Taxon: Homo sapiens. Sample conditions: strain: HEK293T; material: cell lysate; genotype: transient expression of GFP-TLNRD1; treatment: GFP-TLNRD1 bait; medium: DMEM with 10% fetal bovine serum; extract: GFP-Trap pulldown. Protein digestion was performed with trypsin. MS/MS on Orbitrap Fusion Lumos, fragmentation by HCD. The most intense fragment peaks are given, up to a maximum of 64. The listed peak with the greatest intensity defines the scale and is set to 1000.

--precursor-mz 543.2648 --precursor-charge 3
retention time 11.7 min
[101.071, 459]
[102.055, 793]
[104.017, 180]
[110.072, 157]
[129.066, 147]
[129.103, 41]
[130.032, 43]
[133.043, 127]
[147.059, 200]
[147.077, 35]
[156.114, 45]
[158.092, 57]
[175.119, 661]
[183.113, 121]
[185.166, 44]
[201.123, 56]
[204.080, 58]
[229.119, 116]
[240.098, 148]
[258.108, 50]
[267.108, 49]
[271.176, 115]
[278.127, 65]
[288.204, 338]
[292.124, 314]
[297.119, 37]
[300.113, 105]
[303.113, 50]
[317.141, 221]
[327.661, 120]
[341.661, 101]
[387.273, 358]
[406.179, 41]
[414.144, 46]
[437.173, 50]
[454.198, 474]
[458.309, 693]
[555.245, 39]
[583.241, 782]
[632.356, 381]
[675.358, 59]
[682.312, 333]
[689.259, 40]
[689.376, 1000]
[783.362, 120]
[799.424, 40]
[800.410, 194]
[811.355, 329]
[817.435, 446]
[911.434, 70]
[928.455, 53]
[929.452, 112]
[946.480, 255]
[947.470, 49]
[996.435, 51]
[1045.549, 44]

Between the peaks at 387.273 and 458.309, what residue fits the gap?
The difference is 71.036, which corresponds to alanine (A), residue mass 71.037.

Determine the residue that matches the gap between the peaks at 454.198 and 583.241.
A gap of 129.043 fits glutamate (E), residue mass 129.043.

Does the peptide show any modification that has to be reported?
Yes, report carbamidomethylation on C1 and propionamide on C9.

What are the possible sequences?
C[+57.0215]RHEVEQGC[+71.0371]AVLR
Estimated confidence: probable, 90%

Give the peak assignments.
- y(6), 689.376
- imm(E), 102.055
- b(4), 583.241
- y(4), 458.309
- y(1), 175.119
- b(3), 454.198
- imm(Q), 101.071
- y(7), 817.435
- y(5), 632.356
- y(3), 387.273
- y(2), 288.204
- b(5), 682.312
- b(6), 811.355
- b(4)(2+), 292.124
- y(8), 946.480
- b(2), 317.141
- y(7)-17, 800.410
- imm(H), 110.072
- int(EQ-18), 240.098
- a(1), 133.043
- a(6), 783.362
- int(EV), 229.119
- y(2)-17, 271.176
- y(8)-17, 929.452
- b(2)-17, 300.113
- b(5)(2+), 341.661
- y(1)-17, 158.092
- int(EV-28), 201.123
- b(8), 996.435
- int(GC[+71.0371]A), 303.113
- int(EQ), 258.108
- b(3)-17, 437.173
- int(HE), 267.108
- y(9), 1045.549
- b(6)(2+), 406.179
- a(4), 555.245